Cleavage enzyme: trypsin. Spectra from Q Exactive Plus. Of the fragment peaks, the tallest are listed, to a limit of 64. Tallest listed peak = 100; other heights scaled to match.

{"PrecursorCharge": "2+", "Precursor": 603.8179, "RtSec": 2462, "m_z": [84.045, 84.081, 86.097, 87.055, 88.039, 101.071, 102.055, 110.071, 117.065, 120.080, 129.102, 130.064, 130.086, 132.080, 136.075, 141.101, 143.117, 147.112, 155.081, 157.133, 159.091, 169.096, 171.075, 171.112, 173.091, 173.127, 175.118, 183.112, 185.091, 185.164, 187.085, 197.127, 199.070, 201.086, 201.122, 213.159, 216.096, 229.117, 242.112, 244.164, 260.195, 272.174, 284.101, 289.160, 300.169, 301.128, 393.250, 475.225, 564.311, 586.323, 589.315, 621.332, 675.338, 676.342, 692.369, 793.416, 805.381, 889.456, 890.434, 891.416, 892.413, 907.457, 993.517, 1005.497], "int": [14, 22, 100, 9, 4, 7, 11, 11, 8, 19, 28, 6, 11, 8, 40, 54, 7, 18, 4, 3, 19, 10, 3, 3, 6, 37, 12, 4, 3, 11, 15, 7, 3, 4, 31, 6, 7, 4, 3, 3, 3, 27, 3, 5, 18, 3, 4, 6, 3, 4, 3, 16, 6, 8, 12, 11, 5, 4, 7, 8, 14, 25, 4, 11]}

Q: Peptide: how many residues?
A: Residue count: 11.

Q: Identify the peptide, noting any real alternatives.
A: LWNTAGGNFVK - 99%

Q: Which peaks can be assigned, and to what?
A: {"147.112": "y1 +K", "393.250": "y3 +FV", "564.311": "y5 +GN", "621.332": "y6 +G", "692.369": "y7 +A", "793.416": "y8 +T", "907.457": "y9 +N", "300.169": "b2 +LW", "129.102": "y1-H2O", "130.086": "y1-NH3", "675.338": "y7-NH3", "889.456": "y9-H2O", "890.434": "y9-NH3", "272.174": "a2", "84.081": "Imm-K-NH3", "86.097": "Imm-L/I", "87.055": "Imm-N", "120.080": "Imm-F", "159.091": "Imm-W"}

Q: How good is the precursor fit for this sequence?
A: The calculated m/z is 603.8169, so the error is +1.6 ppm.

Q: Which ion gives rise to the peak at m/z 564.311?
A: m/z 564.311 = y5; the last 5 residues (GNFVK), charge 1+.

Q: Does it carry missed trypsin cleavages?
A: There are none.